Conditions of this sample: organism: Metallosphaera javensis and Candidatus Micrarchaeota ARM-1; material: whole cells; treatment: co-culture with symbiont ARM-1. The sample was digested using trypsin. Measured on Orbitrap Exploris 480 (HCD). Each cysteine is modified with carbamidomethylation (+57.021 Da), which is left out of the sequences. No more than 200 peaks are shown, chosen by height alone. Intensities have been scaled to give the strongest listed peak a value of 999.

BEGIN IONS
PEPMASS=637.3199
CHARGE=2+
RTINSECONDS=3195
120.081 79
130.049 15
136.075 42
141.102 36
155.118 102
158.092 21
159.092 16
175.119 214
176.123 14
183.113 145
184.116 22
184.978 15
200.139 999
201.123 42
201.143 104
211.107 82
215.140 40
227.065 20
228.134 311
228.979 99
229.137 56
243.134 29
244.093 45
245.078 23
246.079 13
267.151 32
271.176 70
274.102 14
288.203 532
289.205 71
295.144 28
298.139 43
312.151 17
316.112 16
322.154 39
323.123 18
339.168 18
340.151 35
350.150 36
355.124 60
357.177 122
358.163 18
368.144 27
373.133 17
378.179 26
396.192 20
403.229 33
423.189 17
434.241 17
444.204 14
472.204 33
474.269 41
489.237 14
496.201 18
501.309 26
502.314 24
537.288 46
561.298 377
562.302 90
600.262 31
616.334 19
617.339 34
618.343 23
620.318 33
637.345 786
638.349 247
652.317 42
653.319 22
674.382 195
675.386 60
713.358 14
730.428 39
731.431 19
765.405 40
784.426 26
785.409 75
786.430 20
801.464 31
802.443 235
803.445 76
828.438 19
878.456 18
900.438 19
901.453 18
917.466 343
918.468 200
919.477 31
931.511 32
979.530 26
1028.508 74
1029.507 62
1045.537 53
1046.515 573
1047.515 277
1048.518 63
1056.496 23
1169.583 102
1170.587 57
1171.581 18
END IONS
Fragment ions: 175.119 [y1 +R] | 288.203 [y2 +L] | 403.229 [y3 +D] | 474.269 [y4 +A] | 561.298 [y5 +S] | 674.382 [y6 +I] | 802.443 [y7 +Q] | 917.466 [y8 +D] | 1046.515 [y9 +E] | 228.134 [b2 +NL] | 357.177 [b3 +E] | 472.204 [b4 +D] | 600.262 [b5 +Q] | 158.092 [y1-NH3] | 271.176 [y2-NH3] | 784.426 [y7-H2O] | 785.409 [y7-NH3] | 900.438 [y8-NH3] | 1028.508 [y9-H2O] | 211.107 [b2-NH3] | 339.168 [b3-H2O] | 340.151 [b3-NH3] | 200.139 [a2] | 183.113 [int(IS-H2O)] | 201.123 [int(IS)] | 215.140 [int(LE-CO)] | 227.065 [int(ED-H2O)] | 243.134 [int(LE)] | 244.093 [int(DQ)] | 245.078 [int(ED)] | 274.102 [int(SAD)] | 355.124 [int(EDQ-H2O)] | 358.163 [int(LED)] | 373.133 [int(EDQ)] | 176.123 [y1 M+1] | 184.116 [int(IS-H2O) M+1] | 201.143 [a2 M+1] | 229.137 [b2 M+1] | 289.205 [y2 M+1] | 562.302 [y5 M+1] | 675.386 [y6 M+1] | 803.445 [y7 M+1] | 918.468 [y8 M+1] | 919.477 [y8 M+2] | 1029.507 [y9-H2O M+1] | 1047.515 [y9 M+1] | 1048.518 [y9 M+2]
Plausible peptides:
1) NLEDQISADLR | secure
Modified residues: none; Formula: C52H88N16O21; Intensity explained: 70%; Bonds covered: 9 of 10; Order not fixed by the main ion series: N1-L2